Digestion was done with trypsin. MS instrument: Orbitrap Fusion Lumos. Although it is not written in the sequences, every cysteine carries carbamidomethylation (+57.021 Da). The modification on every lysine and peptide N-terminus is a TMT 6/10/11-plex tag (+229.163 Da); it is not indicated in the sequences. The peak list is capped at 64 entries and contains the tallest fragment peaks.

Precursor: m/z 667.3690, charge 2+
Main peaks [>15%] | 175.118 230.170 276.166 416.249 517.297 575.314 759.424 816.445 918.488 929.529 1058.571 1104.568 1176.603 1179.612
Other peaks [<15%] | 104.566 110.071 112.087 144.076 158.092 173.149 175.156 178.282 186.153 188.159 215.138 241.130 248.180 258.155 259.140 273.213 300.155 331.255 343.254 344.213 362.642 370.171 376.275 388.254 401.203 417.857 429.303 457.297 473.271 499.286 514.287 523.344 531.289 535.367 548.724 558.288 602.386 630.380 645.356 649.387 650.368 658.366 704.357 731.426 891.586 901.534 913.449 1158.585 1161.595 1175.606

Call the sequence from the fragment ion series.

The precursor at m/z 667.3690 with charge 2+ has a neutral mass of 1332.723 Da.

The y series goes from the C-terminus, and its starting value is water plus a proton (19.018):
y1 175.118: +156.100 = R
y2 276.166: +101.048 = T
y ion 575.314: +299.148 = a gap (could be L/I + W, in either order)
y ion 704.357: +129.043 = E
y ion 918.488: +214.131 = a gap (could be L/I + T, in either order)
From the final y ion to the whole peptide (MH+): 415.24 = W with the terminal +229.16

b ladder (N-terminus first), start = proton (1.007):
b1 416.249: +415.242 = W with the terminal +229.16
b2 517.297: +101.048 = T
b3 630.380: +113.083 = L/I
b4 759.424: +129.044 = E
b5 816.445: +57.021 = G
b6 929.529: +113.084 = L/I
b7 1058.571: +129.042 = E
From the final b ion to the whole peptide (MH+ minus water): 257.15 = a gap (could be R + T, in either order)

We match the spectrum to WTIEGIETR, calculated mass 1332.724 Da. The steps do not tell L from I, so the letters chosen there are not shown by the ladders.

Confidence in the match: 0.99
Ions assigned: imm. R-NH3 (112.087), y1-NH3 (158.092), y1 (175.118), internal-TI (215.138), whole tag (230.170), y2-H2O (258.155), y2-NH3 (259.140), y2 (276.166), internal-IEG (300.155), a1 (388.254), internal-TIEG (401.203), b1 (416.249), b2-H2O (499.286), b2 (517.297), y5-NH3 (558.288), y5 (575.314), a3 (602.386), b3 (630.380), prec-H2O 2+ (658.366), y6 (704.357), a4 (731.426), b4 (759.424), b5 (816.445), a6 (901.534), y8 (918.488), b6 (929.529), b7 (1058.571)